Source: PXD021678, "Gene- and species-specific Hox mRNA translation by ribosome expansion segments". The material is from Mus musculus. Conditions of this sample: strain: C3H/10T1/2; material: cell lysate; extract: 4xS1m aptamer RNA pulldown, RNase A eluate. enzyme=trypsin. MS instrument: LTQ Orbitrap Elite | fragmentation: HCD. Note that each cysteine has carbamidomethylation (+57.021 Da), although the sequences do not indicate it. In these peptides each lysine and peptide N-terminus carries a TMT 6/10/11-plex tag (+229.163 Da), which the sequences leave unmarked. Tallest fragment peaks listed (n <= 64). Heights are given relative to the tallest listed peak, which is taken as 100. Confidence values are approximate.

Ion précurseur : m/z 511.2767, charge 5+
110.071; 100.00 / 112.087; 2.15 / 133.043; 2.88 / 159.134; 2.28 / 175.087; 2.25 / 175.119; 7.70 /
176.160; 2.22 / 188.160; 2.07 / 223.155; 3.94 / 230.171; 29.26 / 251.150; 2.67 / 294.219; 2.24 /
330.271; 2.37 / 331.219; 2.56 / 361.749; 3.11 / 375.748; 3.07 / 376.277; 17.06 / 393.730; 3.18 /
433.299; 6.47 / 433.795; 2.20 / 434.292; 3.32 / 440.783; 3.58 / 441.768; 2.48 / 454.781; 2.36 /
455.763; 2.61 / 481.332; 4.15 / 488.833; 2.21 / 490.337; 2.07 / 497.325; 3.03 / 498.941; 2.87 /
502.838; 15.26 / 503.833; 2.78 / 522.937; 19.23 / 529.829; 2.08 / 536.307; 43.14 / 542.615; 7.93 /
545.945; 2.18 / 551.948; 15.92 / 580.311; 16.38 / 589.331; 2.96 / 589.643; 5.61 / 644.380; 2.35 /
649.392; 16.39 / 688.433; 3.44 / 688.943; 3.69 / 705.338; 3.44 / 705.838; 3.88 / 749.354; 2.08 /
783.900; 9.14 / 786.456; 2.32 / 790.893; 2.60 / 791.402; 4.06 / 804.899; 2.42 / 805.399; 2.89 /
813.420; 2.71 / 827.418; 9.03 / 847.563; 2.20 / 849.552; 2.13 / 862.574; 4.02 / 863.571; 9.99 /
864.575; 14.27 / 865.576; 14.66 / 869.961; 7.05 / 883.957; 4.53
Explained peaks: 376.28 (y1), 536.31 (y2), 649.39 (y3), 786.46 (y4), 393.73 (y4²⁺), 294.22 (b1²⁺), 375.75 (b2²⁺), 455.76 (b3²⁺), 783.90 (b8²⁺), 522.94 (b8³⁺), 827.42 (b9²⁺), 551.95 (b9³⁺), 883.96 (b10²⁺), 589.64 (b10³⁺), 589.33 (b5-NH3²⁺), 223.16 (internal LH-CO), 251.15 (internal LH), 110.07 (Imm-H), 112.09 (Imm-R-NH3), 133.04 (Imm-C(cam)), 230.17 (cleaved tag)
Suggested sequence: KYCQRPCDSLHLCK
Match probability: 0.99
Modifications: only the fixed ones | Calculated mass: 2551.3430 Da | Error: +1.6 ppm | Explained intensity: 61% | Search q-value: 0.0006 | Organism: Mus musculus | Residues the ladder does not order: Q4-D8